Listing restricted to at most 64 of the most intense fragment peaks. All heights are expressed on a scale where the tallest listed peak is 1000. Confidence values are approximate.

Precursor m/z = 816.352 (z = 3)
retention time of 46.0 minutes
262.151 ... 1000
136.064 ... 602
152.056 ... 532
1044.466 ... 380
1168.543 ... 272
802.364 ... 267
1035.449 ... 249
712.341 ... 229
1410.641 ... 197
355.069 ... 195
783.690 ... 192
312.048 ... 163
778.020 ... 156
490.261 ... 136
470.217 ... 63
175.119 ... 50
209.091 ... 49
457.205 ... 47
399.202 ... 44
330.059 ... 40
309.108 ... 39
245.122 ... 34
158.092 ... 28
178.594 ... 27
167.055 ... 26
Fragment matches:
* 262.151 = y2
* 1044.466 = b18-H3PO4(2+)
* 1168.543 = b10
* 802.364 = y7-H3PO4
* 712.341 = b6
* 1410.641 = b12
* 783.690 = p-H3PO4(3+)
* 490.261 = y4
* 470.217 = y8-H3PO4(2+)
* 175.119 = y1
* 209.091 = b2
* 457.205 = internal PPFD
* 245.122 = y2-NH3
* 158.092 = y1-NH3
Suggested sequence: (-17.03)-QPYPSRPPFDNQHS(+79.97)QDLDSR
Confidence: strong
Modifications: cyclisation to pyroglutamate on the N-terminus and phosphorylation on S14; Monoisotopic mass: 2446.0339 Da; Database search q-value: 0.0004; Protein match: Tight junction protein 1 (TJP1, Q07157); Neutral mass: 2446.034 Da; Order not fixed by the main ion series: Q1-P2, Y3-R6, P7-D10, N11-Q12, H13-D16, L17-D18

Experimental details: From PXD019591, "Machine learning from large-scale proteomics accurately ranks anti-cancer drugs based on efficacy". Origin (species): Homo sapiens. Experimental condition: material: cancer cell line. Proteolysis: trypsin. Data acquired on Q Exactive Plus.